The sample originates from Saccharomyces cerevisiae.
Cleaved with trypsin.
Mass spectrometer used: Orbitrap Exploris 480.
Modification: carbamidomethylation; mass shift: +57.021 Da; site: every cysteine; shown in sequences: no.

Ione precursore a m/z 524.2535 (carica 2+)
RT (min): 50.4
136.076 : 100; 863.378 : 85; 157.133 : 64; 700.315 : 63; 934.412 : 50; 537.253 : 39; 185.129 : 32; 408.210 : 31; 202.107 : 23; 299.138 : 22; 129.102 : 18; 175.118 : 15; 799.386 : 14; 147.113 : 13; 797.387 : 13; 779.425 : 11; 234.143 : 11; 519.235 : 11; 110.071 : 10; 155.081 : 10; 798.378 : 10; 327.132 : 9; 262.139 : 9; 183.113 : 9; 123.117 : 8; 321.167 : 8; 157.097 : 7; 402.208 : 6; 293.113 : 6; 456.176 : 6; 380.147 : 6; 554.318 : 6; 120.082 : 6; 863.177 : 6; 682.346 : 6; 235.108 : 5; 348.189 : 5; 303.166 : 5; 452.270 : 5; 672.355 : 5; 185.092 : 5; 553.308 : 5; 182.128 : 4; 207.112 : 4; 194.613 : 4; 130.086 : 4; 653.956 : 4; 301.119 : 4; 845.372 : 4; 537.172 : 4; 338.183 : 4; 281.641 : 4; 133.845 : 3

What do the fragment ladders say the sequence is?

The precursor at m/z 524.2535 with charge 2+ has a neutral mass of 1046.492 Da.

y-ion series, C-terminus onward, starting at 19.018 (water plus a proton):
y1 147.113: +128.095 = K
y2 234.143: +87.030 = S
y4 408.210: +174.067 = maybe S + S
y5 537.253: +129.043 = E
y6 700.315: +163.062 = Y
y7 863.378: +163.063 = Y
y8 934.412: +71.034 = A
Whole peptide (MH+) minus the last y ion: 113.09 = L/I

b-ion series, N-terminus onward, starting at 1.007 (a proton):
b2 185.129: +184.122 = a gap consistent with A + L/I
b3 348.189: +163.060 = Y

From these steps alone: LAYYE<gap 174.067>SK. Read L as L or I.

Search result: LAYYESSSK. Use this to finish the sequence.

174.067 Da is SS, whose residues add up to 174.064.
Peptide mass: 1046.492 Da (calculated).

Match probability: 99%
Peak identities: y1 at 147.113, y2 at 234.143, y4 at 408.210, y5 at 537.253, y6 at 700.315, y7 at 863.378, y8 at 934.412, b2 at 185.129, b3 at 348.189, y1-H2O at 129.102, y1-NH3 at 130.086, y3-H2O at 303.166, y5-H2O at 519.235, y7-H2O at 845.372, a2 at 157.133, int(AY-CO) at 207.112, int(AY) at 235.108, int(YE) at 293.113, int(YY-CO) at 299.138, int(YY) at 327.132, int(YES) at 380.147, int(YYE) at 456.176, immonium Y at 136.076